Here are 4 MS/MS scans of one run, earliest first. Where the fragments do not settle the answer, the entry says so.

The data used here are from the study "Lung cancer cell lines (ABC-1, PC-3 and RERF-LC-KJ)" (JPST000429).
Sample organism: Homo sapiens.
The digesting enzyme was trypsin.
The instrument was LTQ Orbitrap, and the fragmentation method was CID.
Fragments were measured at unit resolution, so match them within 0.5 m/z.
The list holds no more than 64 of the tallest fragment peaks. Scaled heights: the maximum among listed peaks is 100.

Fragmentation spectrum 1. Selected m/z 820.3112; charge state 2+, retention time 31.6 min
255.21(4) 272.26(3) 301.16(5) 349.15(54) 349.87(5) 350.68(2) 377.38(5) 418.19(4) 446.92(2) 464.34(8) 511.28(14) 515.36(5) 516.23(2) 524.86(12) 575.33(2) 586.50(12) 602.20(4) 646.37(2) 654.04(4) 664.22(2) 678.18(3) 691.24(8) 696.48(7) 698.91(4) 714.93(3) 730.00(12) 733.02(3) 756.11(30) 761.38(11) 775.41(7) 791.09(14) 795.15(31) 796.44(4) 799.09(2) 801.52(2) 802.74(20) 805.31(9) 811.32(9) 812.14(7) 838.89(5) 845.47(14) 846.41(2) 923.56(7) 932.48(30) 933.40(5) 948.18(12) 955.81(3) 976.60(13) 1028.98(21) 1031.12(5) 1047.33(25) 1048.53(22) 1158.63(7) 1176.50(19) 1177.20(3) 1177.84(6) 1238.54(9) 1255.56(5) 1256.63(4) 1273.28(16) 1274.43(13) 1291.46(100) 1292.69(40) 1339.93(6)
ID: [+42.0106]-SNGYEDHMAEDC[+71.0371]R (highly likely, 90%)
Peak assignments: 301.16 b3 | 349.15 y2 | 464.34 y3 or b4 | 664.22 y5 | 691.24 b6-NH3 | 698.91 y11 2+ | 756.11 y12 2+ | 795.15 y6 | 811.32 precursor-H2O 2+ | 845.47 b7 | 846.41 b7 M+1 | 932.48 y7 | 933.40 y7 M+1 | 976.60 b8 | 1047.33 b9 or y8 | 1176.50 y9 or b10 | 1273.28 b11-H2O | 1291.46 b11

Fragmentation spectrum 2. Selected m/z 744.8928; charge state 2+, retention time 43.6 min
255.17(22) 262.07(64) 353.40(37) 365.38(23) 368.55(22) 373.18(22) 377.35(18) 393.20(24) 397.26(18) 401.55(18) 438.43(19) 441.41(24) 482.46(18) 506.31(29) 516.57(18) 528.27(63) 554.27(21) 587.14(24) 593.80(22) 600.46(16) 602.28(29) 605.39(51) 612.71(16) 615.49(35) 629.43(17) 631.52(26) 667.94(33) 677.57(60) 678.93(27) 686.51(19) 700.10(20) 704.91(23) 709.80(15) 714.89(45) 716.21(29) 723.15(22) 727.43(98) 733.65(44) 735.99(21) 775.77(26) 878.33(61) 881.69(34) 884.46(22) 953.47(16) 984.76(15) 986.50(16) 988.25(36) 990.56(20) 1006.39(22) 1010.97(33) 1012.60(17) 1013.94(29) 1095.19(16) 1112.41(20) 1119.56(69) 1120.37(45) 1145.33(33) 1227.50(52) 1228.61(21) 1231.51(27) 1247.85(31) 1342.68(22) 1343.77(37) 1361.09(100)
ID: KLQIQC[+71.0371]VVEDDK (highly likely, 90%)
Peak assignments: 262.07 y2 | 377.35 y3 | 506.31 y4 | 605.39 y5 | 735.99 precursor-H2O 2+ | 878.33 y7 | 884.46 b7 | 1006.39 y8 | 1119.56 y9 | 1120.37 y9 M+1 | 1227.50 b10 | 1228.61 b10 M+1 | 1247.85 y10 | 1342.68 b11

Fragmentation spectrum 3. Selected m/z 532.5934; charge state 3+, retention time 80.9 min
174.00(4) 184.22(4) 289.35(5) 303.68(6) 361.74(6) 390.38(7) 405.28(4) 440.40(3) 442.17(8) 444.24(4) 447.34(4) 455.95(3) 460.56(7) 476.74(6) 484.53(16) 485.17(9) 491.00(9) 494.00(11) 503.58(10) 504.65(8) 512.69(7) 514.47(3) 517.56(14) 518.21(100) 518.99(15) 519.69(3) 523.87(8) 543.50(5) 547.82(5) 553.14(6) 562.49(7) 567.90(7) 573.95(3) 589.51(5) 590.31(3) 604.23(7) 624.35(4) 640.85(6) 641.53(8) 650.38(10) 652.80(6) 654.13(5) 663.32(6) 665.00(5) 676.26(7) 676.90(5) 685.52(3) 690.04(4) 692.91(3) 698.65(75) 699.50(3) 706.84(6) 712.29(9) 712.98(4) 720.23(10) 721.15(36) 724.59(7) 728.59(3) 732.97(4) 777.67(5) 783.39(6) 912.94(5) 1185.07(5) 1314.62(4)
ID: no reliable match

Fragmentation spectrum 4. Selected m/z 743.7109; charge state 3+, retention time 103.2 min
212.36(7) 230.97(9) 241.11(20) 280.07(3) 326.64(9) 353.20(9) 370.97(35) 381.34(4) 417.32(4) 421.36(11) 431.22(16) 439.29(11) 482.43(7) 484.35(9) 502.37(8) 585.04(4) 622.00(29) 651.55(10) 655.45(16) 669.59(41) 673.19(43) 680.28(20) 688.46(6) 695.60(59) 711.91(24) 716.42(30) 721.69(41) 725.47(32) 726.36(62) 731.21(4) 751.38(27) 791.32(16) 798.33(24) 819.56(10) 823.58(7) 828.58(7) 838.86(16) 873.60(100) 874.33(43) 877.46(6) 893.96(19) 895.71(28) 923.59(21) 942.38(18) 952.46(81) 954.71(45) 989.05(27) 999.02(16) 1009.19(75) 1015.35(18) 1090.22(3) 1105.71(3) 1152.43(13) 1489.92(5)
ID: NPNSAGRTPNSYLTQAPVWR (more likely than not, 70%)
Peak assignments: 230.97 y3 2+ | 484.35 b5 | 680.28 b7-NH3 | 716.42 y12 2+ | 798.33 b8 | 873.60 y15 2+ | 877.46 b9-H2O | 952.46 y17 2+ | 1009.19 y18 2+ or b10